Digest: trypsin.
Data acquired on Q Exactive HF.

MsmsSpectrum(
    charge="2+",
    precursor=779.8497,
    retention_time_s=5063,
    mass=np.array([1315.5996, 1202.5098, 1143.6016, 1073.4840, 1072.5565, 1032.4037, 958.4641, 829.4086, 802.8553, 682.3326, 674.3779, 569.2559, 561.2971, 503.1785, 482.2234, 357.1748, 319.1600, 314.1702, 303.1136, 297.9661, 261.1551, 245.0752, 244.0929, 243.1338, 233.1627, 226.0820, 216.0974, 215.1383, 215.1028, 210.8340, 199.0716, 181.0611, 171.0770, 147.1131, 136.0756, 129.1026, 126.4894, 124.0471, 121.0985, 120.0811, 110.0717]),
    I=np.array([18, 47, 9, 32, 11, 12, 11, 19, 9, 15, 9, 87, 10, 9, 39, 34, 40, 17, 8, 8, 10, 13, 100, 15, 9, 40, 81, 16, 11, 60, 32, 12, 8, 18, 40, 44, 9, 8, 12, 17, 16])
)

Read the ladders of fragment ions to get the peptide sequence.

Given a precursor m/z of 779.8497 and a charge of 2+, the neutral mass equals 1557.685 Da.

y fragments, read from the C-terminus, starting with one water and one proton (19.018):
y1 147.1131: +128.0953 = K
y3 319.1600: +172.0469 = possibly D + G
y4 482.2234: +163.0634 = Y
y5 569.2559: +87.0325 = S
y6 682.3326: +113.0767 = L/I
y7 829.4086: +147.0760 = F
y8 958.4641: +129.0555 = E
y9 1073.4840: +115.0199 = D
y10 1202.5098: +129.0258 = E
y11 1315.5996: +113.0898 = L/I
Between the last y ion and the whole peptide (MH+): 243.09 = possibly D + Q, or E + N, or G + W

Starting from a proton (1.007), the b series reads from the N-terminus:
b2 244.0929: +243.0856 = possibly D + Q, or E + N, or G + W
b3 357.1748: +113.0819 = L/I

These steps get as far as {243.0856}LEDEFLSY{172.0469}K, leaving the gaps open. L stands for leucine or isoleucine, which have the same mass.

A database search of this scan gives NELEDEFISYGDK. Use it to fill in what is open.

243.0856 Da is NE, whose residues add up to 243.086.
172.0469 Da is GD, whose residues add up to 172.048.
Whole peptide: calculated 1557.683 Da, measured 1557.685.

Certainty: 0.99
Interpreted peaks: {"244.0929": "b2", "569.2559": "y5", "216.0974": "a2", "1202.5098": "y10", "129.1026": "y1-H2O", "319.1600": "y3", "226.0820": "b2-H2O", "136.0756": "imm. Y", "482.2234": "y4", "357.1748": "b3", "1073.4840": "y9", "829.4086": "y7", "147.1131": "y1", "1315.5996": "y11", "120.0811": "imm. F", "215.1383": "int(EL-CO)", "243.1338": "int(EL)", "682.3326": "y6", "245.0752": "int(ED)", "958.4641": "y8"}